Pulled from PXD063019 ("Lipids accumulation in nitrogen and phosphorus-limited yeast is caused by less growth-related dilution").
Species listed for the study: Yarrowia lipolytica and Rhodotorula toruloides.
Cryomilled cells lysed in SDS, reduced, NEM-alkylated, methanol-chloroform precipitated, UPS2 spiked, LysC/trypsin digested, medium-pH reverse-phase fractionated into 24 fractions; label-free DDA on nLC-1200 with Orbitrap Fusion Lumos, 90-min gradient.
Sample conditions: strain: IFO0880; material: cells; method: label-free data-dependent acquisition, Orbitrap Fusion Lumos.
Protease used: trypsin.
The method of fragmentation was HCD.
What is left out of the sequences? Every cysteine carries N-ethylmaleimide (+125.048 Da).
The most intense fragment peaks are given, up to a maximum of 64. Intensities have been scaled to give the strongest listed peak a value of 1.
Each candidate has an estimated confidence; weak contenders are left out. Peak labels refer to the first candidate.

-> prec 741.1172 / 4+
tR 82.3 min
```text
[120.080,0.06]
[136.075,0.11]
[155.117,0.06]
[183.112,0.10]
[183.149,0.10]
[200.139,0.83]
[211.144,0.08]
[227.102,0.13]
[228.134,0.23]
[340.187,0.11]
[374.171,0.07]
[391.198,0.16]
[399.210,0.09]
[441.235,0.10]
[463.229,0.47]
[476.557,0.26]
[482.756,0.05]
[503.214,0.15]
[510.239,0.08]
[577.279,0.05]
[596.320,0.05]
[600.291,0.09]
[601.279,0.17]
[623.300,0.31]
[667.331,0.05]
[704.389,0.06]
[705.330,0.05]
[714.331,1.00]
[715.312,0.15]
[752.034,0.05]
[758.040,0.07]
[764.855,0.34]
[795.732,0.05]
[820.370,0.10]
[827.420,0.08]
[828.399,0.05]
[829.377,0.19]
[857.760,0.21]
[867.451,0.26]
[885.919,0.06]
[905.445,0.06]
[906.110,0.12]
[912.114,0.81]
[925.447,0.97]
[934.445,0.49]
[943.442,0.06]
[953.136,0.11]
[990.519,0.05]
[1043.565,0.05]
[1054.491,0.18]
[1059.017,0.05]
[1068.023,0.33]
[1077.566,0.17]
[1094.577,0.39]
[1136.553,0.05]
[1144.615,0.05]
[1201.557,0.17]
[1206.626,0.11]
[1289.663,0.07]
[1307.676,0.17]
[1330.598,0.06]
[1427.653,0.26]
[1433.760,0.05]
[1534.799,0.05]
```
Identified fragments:
714.331	y12^2+
925.447	y8
200.139	a2
912.114	y23^3+
934.445	y16^2+
463.229	y8^2+
1094.577	b9
764.855	y13^2+
1068.023	y19^2+
623.300	y16^3+
1427.653	y12
476.557	y12^3+
228.134	b2
857.760	y22^3+
829.377	y14^2+
1054.491	y9
1201.557	y10
391.198	b3
715.312	y6
503.214	internal PEFE
227.102	internal PE
340.187	internal PIE
136.075	immonium Y
441.235	internal PIET
820.370	y14-H2O^2+
183.149	internal PI-CO
399.210	y3
600.291	internal YWIH
211.144	internal PI
510.239	y13^3+
827.420	b6
758.040	y20^3+
374.171	b3-NH3
120.080	immonium F
885.919	y15^2+
1330.598	y11
705.330	y12-H2O^2+
828.399	y7
795.732	y21^3+
1136.553	y20^2+
1534.799	b13
596.320	b10^2+
1433.760	b12
577.279	b4
667.331	internal PIETPE
1059.017	b18-NH3^2+
Candidate: NLYWIHPAVPIETPEFEPLNSDHSR, probability 0.99
Monoisotopic mass: 2960.4457 Da; Intensity explained: 85%; Protein match: BY PROTMAP: gi|647396817|emb|CDR39393.1| RHTO0S04e04698g1_1 [Rhodosporidium toruloides] (FGENESH: predicted gene_9.165, A0A0K3CJ41); Precursor neutral mass: 2960.440 Da